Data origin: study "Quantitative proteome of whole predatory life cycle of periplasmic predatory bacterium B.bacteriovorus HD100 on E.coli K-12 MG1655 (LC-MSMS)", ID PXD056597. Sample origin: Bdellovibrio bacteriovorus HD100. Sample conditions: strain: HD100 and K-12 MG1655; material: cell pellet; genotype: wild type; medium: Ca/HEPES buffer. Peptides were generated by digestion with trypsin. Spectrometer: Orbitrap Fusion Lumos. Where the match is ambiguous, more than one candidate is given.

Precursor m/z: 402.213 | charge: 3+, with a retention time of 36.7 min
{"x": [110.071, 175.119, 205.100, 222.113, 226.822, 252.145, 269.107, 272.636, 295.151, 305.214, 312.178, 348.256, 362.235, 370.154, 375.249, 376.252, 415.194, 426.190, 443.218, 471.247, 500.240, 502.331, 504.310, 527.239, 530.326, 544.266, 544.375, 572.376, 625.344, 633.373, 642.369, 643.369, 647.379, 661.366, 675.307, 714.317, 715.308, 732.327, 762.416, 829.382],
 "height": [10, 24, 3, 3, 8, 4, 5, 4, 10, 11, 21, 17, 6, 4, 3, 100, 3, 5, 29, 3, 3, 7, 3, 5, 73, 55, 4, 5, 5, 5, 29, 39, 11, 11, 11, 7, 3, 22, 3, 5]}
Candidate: [TMTpro]-APGMTMHR (prob. 99%)
Theoretical neutral mass: 1203.6177 Da
Share of listed intensity explained: 78%
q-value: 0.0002
Taxon: Bdellovibrio bacteriovorus
Order taken from the database: none
What each peak is: 110.071 Imm-H, 175.119 y1, 222.113 y3++, 269.107 internal-MH, 272.636 y4++, 295.151 y2-NH3, 305.214 intact tag, 312.178 y2, 348.256 a1, 370.154 internal-TMH, 376.252 b1, 415.194 y7++, 426.190 y3-NH3, 443.218 y3, 502.331 a3, 527.239 y4-NH3, 530.326 b3, 544.266 y4, 633.373 a4, 661.366 b4, 675.307 y5, 714.317 y6-H2O, 732.327 y6, 762.416 b5, 829.382 y7